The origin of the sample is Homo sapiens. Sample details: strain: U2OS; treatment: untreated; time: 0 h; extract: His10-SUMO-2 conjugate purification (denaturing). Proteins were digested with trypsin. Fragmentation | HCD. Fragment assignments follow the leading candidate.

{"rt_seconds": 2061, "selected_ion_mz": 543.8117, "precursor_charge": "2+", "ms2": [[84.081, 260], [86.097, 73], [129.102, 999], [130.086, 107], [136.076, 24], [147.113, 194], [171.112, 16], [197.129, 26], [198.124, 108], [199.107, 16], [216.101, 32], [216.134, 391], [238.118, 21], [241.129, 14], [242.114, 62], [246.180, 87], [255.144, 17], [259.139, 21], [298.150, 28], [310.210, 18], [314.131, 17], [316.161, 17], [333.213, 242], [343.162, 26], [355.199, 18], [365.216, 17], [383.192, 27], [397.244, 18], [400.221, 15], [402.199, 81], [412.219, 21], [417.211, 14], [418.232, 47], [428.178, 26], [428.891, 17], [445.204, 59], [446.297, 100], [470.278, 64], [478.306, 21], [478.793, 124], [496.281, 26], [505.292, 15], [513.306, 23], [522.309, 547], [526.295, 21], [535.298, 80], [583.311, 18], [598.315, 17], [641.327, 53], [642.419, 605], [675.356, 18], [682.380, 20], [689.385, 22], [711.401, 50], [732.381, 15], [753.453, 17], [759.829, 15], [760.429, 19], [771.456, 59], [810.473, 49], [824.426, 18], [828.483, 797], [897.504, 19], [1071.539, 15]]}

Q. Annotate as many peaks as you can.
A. y1 +K (147.113); y2 +V (246.180); y3 +S (333.213); y4 +I (446.297); y6 +PV (642.419); y7 +E (771.456); y8 +G (828.483); y9²⁺ +K (478.793); b2 +[+43.0058]-SK (259.139); b3 +G (316.161); b4 +E (445.204); b6 +PV (641.327); y1-H2O (129.102); y1-NH3 (130.086); y7-H2O (753.453); y8-H2O (810.473); y9-NH3²⁺ (470.278); b2-H2O (241.129); b2-NH3 (242.114); b3-H2O (298.150); b4-NH3 (428.178); b8-H2O²⁺ (412.219); a4 (417.211); precursor-NH3²⁺ (535.298); internal-PV (197.129); internal-PVI (310.210); internal-GEPV (383.192); internal-PVIS (397.244); K-NH3 immonium (84.081); L/I immonium (86.097)

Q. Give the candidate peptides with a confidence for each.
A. [+43.0058]-SKGEPVISVK
Estimated confidence: 99%

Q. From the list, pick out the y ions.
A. y1, y2, y3, y4, y6, y7, y8 and y9.